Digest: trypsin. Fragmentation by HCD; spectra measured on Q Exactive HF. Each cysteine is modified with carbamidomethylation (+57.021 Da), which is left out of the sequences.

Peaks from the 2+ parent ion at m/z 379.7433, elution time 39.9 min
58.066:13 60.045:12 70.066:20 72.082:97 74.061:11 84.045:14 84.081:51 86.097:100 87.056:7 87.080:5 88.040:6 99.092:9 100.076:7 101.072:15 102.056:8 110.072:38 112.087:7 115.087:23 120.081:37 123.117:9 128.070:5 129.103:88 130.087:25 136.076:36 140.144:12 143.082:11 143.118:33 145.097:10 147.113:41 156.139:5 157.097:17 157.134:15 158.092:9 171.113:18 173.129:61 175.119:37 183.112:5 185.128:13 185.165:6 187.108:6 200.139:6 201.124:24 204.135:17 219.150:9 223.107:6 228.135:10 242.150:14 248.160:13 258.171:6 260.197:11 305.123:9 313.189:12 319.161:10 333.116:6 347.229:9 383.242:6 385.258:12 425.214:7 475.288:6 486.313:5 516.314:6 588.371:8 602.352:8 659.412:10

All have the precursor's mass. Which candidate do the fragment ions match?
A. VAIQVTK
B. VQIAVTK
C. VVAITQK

It is A, VAIQVTK. Compare the matched b and y ions: 7 for A, 5 for B and 2 for C.

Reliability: 99%
Labelled peaks: 147.113 = y1 | 248.160 = y2 | 347.229 = y3 | 475.288 = y4 | 588.371 = y5 | 659.412 = y6 | 171.113 = b2 | 129.103 = y1-H2O | 130.087 = y1-NH3 | 143.118 = a2 | 313.189 = int. AIQ | 72.082 = imm. V | 74.061 = imm. T | 84.045 = imm. Q-NH3 | 84.081 = imm. K-NH3 | 86.097 = imm. L/I | 101.072 = imm. Q